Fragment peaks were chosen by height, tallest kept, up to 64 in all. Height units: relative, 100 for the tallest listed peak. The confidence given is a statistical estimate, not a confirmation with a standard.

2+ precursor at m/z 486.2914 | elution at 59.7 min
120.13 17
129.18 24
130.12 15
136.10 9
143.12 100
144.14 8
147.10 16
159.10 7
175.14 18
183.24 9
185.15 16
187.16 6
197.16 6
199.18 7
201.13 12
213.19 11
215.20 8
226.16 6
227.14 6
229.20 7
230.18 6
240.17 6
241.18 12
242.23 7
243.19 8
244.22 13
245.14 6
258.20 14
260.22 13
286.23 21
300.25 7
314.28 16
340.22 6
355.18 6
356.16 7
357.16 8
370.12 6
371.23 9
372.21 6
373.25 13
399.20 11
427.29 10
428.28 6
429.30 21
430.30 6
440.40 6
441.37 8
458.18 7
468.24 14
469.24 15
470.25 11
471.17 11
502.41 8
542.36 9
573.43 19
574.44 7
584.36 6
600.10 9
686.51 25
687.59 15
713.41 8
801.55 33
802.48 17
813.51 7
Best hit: [+57.0215]-IDIAEILK - 75%; else anything else - 25%
Interpreted peaks:
120.13 17 unassigned
129.18 24 y1-H2O
130.12 15 unassigned
136.10 9 unassigned
143.12 100 a1
144.14 8 unassigned
147.10 16 y1
159.10 7 unassigned
175.14 18 unassigned
183.24 9 unassigned
185.15 16 unassigned
187.16 6 unassigned
197.16 6 unassigned
199.18 7 unassigned
201.13 12 unassigned
213.19 11 unassigned
215.20 8 unassigned
226.16 6 unassigned
227.14 6 unassigned
229.20 7 unassigned
230.18 6 unassigned
240.17 6 unassigned
241.18 12 unassigned
242.23 7 unassigned
243.19 8 unassigned
244.22 13 unassigned
245.14 6 unassigned
258.20 14 a2
260.22 13 y2
286.23 21 b2
300.25 7 unassigned
314.28 16 unassigned
340.22 6 unassigned
355.18 6 unassigned
356.16 7 unassigned
357.16 8 unassigned
370.12 6 unassigned
371.23 9 a3
372.21 6 unassigned
373.25 13 y3
399.20 11 b3
427.29 10 unassigned
428.28 6 unassigned
429.30 21 unassigned
430.30 6 unassigned
440.40 6 unassigned
441.37 8 unassigned
458.18 7 unassigned
468.24 14 unassigned
469.24 15 unassigned
470.25 11 unassigned
471.17 11 unassigned
502.41 8 y4
542.36 9 unassigned
573.43 19 y5
574.44 7 y5+i
584.36 6 unassigned
600.10 9 unassigned
686.51 25 y6
687.59 15 y6+i
713.41 8 unassigned
801.55 33 y7
802.48 17 y7+i
813.51 7 unassigned

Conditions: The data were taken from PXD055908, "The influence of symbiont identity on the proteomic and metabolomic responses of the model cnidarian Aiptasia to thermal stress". Species of origin: Exaiptasia diaphana. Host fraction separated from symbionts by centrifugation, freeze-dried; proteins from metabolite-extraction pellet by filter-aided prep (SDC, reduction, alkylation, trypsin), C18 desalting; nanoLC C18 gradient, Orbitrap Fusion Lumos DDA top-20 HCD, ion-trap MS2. Protease for the digest: trypsin. Mass spectrometer Orbitrap Fusion Lumos, fragmentation HCD. Expect fragment mass errors of up to 0.5 m/z.